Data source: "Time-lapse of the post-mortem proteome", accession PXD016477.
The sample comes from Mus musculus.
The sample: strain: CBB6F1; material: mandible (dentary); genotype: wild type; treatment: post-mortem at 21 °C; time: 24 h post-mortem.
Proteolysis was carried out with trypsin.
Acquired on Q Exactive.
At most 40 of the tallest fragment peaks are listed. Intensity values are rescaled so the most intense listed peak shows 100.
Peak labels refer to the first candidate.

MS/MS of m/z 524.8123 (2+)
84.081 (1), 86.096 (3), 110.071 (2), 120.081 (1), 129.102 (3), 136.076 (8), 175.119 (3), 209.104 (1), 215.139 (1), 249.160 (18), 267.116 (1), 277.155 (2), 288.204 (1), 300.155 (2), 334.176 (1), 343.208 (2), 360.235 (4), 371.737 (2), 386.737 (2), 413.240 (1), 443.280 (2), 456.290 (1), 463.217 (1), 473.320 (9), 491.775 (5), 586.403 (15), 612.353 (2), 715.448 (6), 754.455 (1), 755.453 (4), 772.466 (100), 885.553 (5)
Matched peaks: y1 175.12, y3 360.24, y4 473.32, y5 586.40, y6 715.45, y7 772.47, y7(2+) 386.74, y8 885.55, y8(2+) 443.28, b2 277.16, b3 334.18, b4 463.22, y3-17 343.21, y4-17 456.29, y7-18 754.46, a2 249.16, internal IGE 300.16, internal IGEI 413.24, imm(K-17) 84.08, imm(L/I) 86.10, imm(Y) 136.08
Top candidate: YIGEIIGKR
Confidence: 99%
Modified residues: none
Calculated monoisotopic mass: 1047.6077 Da
Precursor error: +2.3 ppm
Species: Mus musculus
Residues whose order the peaks leave open: G7-K8